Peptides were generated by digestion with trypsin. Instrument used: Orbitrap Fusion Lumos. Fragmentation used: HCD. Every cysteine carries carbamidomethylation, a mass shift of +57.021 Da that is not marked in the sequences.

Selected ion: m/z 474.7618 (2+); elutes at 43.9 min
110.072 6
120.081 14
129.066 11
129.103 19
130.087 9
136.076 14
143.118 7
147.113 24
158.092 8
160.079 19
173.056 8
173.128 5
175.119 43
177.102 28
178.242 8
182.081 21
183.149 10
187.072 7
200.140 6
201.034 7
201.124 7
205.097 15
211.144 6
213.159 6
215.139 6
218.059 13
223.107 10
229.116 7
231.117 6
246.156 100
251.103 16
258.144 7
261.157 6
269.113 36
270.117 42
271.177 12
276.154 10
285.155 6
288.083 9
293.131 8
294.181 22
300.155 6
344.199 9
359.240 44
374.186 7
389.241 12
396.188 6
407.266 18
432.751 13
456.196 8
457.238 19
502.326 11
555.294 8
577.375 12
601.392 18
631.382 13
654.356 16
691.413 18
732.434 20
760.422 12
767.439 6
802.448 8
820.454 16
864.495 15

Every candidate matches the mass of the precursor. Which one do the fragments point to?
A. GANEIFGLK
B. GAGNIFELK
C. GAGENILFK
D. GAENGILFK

D. Matched b and y fragment ions: 4 for A, 4 for B, 5 for C and 7 for D.

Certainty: almost certain
Peak identities: 120.081 [immonium F], 129.066 [b2], 129.103 [y1-H2O], 130.087 [y1-NH3], 147.113 [y1], 294.181 [y2], 407.266 [y3], 577.375 [y5], 691.413 [y6], 802.448 [y7-H2O], 820.454 [y7]